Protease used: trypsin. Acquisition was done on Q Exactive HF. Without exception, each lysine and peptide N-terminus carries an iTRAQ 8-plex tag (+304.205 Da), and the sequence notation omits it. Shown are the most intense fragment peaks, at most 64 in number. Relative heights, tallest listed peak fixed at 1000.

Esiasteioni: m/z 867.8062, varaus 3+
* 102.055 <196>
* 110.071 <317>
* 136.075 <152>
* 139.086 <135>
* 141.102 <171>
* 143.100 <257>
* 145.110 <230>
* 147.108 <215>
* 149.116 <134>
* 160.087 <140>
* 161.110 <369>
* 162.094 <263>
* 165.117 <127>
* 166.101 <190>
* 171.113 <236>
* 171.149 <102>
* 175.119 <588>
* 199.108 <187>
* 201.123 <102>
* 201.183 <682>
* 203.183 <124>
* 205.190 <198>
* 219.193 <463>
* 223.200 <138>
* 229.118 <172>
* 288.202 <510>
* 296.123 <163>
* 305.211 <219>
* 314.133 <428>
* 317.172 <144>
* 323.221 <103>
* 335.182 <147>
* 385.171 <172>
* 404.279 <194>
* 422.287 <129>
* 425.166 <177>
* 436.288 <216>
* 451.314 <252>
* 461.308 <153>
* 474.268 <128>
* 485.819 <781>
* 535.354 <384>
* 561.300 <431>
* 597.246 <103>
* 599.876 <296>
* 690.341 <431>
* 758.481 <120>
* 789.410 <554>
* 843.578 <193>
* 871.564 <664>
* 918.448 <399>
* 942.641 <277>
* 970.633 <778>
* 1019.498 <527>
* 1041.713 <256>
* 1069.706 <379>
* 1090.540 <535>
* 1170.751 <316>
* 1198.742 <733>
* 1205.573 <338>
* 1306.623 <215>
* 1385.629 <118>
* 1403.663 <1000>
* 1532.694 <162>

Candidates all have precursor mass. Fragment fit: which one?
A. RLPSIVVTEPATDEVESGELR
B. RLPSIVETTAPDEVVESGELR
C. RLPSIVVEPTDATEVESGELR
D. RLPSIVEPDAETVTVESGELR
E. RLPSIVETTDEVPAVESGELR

Answer: C
The b and y ions that match come to 18 for A, 12 for B, 23 for C, 12 for D and 12 for E.

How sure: 99%
Identified fragments: 102.055 imm. E, 171.113 internal-PT-CO, 175.119 y1, 199.108 internal-PT, 201.123 internal-SI, 229.118 internal-VE, 288.202 y2, 296.123 internal-PTD-H2O, 305.211 tag ion, 314.133 internal-PTD, 385.171 internal-PTDA, 436.288 b5++, 461.308 b1, 474.268 y4, 485.819 b6++, 535.354 b7++, 561.300 y5, 599.876 b8++, 690.341 y6, 758.481 b4, 789.410 y7, 871.564 b5, 918.448 y8, 942.641 a6, 970.633 b6, 1019.498 y9, 1041.713 a7, 1069.706 b7, 1090.540 y10, 1170.751 a8, 1198.742 b8, 1205.573 y11, 1306.623 y12, 1403.663 y13, 1532.694 y14